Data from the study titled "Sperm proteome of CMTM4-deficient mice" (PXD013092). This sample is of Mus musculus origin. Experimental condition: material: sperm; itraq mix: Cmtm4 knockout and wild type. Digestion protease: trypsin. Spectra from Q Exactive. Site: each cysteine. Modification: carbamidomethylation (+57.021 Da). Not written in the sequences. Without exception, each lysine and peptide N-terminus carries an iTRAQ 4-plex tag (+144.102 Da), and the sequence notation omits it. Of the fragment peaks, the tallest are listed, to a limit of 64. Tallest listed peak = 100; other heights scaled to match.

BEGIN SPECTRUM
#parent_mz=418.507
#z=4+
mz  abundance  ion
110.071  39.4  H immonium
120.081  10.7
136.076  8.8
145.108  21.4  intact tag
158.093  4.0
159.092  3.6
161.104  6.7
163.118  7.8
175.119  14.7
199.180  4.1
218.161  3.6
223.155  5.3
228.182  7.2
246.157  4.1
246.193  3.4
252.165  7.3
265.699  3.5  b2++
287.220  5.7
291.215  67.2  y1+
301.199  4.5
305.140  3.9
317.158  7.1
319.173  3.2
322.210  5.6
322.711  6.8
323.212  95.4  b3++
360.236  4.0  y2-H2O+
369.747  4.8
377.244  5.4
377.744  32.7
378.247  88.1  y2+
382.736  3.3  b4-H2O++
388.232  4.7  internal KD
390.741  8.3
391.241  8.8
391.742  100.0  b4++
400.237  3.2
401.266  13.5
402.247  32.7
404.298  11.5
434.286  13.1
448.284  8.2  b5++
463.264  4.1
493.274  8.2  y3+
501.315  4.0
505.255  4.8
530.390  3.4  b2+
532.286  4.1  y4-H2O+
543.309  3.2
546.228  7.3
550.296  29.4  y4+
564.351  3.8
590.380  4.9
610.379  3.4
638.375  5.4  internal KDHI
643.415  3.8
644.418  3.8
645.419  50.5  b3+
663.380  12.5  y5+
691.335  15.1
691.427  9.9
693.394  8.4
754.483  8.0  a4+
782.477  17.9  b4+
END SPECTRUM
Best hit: LKDHIILGDSK
Estimated probability: 99%
Modified residues: only the fixed ones | Elemental formula: C67[13C]9H131N18[15N]3O20 | Calculated mass: 1670.0092 Da | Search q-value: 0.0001 | From protein: Stabilizer of axonemal microtubules 5 (Saxo5, G3XA23) | Protein's organism: Mus musculus | Stretches of unproven order: L1-K2